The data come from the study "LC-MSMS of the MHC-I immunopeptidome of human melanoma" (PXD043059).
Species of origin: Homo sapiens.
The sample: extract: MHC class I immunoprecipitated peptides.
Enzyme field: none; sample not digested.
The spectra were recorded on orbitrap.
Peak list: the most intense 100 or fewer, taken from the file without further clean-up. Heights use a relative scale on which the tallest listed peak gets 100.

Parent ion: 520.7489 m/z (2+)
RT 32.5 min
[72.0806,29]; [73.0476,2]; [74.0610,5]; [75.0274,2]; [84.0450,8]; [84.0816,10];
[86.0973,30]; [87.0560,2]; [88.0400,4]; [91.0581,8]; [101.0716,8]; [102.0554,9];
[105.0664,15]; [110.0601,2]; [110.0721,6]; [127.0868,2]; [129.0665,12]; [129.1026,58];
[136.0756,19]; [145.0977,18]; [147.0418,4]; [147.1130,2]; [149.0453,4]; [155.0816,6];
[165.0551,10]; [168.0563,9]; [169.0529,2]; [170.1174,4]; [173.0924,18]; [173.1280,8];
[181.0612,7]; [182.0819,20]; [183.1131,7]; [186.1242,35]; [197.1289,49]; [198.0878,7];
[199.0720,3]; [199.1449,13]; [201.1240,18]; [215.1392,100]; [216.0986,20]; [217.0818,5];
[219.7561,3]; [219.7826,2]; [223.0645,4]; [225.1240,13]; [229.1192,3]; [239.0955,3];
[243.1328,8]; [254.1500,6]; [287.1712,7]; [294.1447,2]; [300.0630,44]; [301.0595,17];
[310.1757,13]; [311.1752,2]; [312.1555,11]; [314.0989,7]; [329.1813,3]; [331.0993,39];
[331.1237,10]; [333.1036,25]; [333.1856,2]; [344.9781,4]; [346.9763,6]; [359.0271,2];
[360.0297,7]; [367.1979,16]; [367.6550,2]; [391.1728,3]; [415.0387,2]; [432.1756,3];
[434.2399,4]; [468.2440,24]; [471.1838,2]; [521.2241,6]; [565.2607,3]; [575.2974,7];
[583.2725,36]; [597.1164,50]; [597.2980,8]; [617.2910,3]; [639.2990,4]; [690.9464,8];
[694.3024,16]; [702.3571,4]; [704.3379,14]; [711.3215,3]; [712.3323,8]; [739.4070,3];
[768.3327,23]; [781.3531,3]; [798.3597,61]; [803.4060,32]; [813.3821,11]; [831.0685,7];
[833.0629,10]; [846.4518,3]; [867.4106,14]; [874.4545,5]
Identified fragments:
- 182.0819: y1 +Y
- 310.1757: y2 +K
- 367.1979: y3 +G
- 468.2440: y4 +T
- 583.2725: y5 +D
- 711.3215: y6 +Q
- 798.3597: y7 +S
- 243.1328: b2 +EI
- 565.2607: y5-H2O
- 694.3024: y6-NH3
- 391.1728: y7-NH3 2+
- 225.1240: b2-H2O
- 312.1555: b3-H2O
- 102.0554: a1
- 215.1392: a2
- 287.1712: internal-TGK
- 329.1813: internal-ISQ
- 331.1237: internal-SQD
- 74.0610: imm(T)
- 84.0450: imm(E-H2O)
- 84.0816: imm(K-NH3)
- 86.0973: imm(L/I)
- 88.0400: imm(D)
- 101.0716: imm(Q)
- 136.0756: imm(Y)
Match: EISQDTGKY 0.99
Chemical formula: C44H69N11O18
Calculated monoisotopic mass: 1039.4822 Da
Precursor mass error: +1.0 ppm
Bond coverage: 7 of 8